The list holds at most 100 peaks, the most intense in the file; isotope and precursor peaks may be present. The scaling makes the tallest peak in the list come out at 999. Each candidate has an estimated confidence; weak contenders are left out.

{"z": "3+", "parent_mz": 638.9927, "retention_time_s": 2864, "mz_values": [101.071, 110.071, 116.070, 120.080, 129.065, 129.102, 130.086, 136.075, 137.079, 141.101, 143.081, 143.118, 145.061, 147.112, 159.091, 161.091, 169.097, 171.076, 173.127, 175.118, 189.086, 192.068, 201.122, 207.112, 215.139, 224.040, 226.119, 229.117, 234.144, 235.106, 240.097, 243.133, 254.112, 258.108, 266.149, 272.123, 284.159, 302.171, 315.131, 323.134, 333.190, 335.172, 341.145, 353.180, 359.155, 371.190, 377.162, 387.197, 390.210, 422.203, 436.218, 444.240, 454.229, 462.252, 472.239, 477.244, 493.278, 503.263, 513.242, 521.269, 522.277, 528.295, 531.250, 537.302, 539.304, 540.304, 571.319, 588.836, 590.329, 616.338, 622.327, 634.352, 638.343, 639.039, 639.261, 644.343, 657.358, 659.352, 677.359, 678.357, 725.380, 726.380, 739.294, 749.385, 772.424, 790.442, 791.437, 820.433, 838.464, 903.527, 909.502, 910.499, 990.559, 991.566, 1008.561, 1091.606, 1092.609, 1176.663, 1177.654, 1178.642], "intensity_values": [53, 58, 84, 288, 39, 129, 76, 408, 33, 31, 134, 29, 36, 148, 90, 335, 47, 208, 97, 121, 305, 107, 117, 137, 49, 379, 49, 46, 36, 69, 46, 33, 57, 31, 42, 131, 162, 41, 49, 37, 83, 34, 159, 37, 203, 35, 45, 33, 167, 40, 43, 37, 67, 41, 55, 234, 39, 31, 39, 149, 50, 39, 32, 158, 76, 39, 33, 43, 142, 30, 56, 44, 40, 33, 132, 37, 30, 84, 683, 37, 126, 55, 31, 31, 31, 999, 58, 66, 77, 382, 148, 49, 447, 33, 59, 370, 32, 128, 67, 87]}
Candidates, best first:
- YAFDNQPAVALWNLHR (99%)
Backbone bonds with an ion: 8 of 15 | Neutral mass: 1913.956 Da | Residues whose order the peaks leave open: Y1-A2, F3-Q6, P7-A8, N13-H15
Ion assignments: [(136.075, "imm(Y)"), (120.080, "imm(F)"), (909.502, "y7"), (207.112, "a2"), (1176.663, "y10"), (725.380, "y5"), (175.118, "y1"), (159.091, "imm(W)"), (838.464, "y6"), (539.304, "y4"), (235.106, "b2"), (1008.561, "y8"), (110.071, "imm(H)"), (726.380, "y5 13C"), (101.071, "imm(Q)"), (910.499, "y7 13C"), (588.836, "y10^2"), (540.304, "y4 13C"), (644.343, "y11-NH3^2"), (137.079, "imm(Y) 13C"), (739.294, "b6")]

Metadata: Proteolytic enzyme: trypsin. The data come from Q Exactive HF.